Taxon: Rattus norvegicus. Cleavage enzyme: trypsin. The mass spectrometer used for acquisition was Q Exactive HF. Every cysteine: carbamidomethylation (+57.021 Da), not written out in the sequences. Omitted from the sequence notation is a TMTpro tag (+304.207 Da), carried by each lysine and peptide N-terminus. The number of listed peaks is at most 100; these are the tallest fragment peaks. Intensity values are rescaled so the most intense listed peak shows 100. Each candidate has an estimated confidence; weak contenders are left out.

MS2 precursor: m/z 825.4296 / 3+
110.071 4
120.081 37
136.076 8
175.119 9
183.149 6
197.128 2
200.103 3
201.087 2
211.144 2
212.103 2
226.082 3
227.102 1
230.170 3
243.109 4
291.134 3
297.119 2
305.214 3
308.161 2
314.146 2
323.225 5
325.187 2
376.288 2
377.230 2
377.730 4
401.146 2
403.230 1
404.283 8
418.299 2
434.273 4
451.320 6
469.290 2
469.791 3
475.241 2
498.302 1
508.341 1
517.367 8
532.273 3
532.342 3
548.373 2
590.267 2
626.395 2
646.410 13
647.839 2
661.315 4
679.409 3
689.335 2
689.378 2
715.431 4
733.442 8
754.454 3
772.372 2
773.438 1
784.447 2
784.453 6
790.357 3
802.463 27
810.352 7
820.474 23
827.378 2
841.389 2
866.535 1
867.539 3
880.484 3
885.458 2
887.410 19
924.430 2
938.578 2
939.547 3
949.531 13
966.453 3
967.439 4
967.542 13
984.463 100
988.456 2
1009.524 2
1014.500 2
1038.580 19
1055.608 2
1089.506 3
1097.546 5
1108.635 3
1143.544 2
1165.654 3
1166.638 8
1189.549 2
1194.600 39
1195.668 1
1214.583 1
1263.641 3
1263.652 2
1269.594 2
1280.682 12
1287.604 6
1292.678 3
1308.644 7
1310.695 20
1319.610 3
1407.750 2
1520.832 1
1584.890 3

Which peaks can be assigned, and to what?
ion	m/z
y1	175.12
y3	403.23
y4	532.27
y5	661.32
y6	790.36
y7	887.41
y8	984.46
y9	1097.55
y10	1194.60
y11	1308.64
b1	404.28
b2	517.37
b3	646.41
b4	733.44
b5	820.47
b6	967.54
b7	1038.58
b8	1166.64
b9	1280.68
y8-H2O	966.45
y8-NH3	967.44
b4-H2O	715.43
b5-H2O	802.46
b6-H2O	949.53
b9-NH3	1263.65
a1	376.29
a6	939.55
PL-CO internal	183.15
AQ internal	200.10
PL internal	211.14
NP internal	212.10
PE internal	227.10
QN internal	243.11
AQN internal	314.15
NPL internal	325.19
immonium F	120.08
tag ion	305.21

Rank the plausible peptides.
VLESSFAQNPLPPEEELDR 0.99

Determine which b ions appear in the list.
b1, b2, b3, b4, b5, b6, b7, b8 and b9.

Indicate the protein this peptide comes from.
Zinc fingers and homeoboxes protein 3 (Zhx3, Q80Z36), residues 619 to 637.

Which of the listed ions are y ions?
y1, y3, y4, y5, y6, y7, y8, y9, y10 and y11.